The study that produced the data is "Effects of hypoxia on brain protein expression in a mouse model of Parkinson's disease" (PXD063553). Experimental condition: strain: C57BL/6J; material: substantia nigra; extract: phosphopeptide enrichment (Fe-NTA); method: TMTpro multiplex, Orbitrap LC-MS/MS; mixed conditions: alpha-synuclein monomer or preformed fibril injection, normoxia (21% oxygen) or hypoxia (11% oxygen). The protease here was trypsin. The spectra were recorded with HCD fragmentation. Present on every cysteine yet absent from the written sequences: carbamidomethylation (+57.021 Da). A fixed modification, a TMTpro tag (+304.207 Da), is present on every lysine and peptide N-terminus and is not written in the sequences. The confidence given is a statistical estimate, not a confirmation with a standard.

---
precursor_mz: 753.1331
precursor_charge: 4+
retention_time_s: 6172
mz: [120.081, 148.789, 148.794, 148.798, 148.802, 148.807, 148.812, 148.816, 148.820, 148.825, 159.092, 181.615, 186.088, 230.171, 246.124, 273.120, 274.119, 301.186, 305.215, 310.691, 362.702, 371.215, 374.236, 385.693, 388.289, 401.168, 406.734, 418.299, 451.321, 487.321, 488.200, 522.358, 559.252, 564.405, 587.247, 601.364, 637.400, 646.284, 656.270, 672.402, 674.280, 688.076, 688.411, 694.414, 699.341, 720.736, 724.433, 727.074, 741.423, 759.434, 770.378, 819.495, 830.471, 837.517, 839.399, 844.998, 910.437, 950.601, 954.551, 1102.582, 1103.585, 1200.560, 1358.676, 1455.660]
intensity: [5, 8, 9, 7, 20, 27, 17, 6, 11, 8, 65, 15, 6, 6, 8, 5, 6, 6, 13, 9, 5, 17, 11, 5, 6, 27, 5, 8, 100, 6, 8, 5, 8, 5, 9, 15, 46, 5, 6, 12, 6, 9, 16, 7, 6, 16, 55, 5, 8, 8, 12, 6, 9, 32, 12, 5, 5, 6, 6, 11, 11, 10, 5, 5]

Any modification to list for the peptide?
Yes. On the peptide: phosphorylation on S2.

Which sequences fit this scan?
LS[Phospho]NASASGQWSPTSDWILSWK (confidence 99%)

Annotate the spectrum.
m/z 159.092: imm W
m/z 186.088: NA internal
m/z 246.124: WS-28 internal
m/z 273.120: NAS internal
m/z 274.119: WS internal
m/z 305.215: cleaved tag
m/z 310.691: y2-17^2
m/z 401.168: PTSD internal
m/z 418.299: b1
m/z 451.321: y1
m/z 487.321: b2-98
m/z 587.247: PTSDW internal
m/z 601.364: b3-98
m/z 637.400: y2
m/z 672.402: b4-98
m/z 699.341: b3
m/z 724.433: y3
m/z 759.434: b5-98
m/z 770.378: b4
m/z 830.471: b6-98
m/z 837.517: y4
m/z 839.399: b5-18
m/z 910.437: b6-18
m/z 950.601: y5
m/z 1102.582: b9-98
m/z 1103.585: b9-98+i
m/z 1200.560: b9
m/z 1455.660: b11-18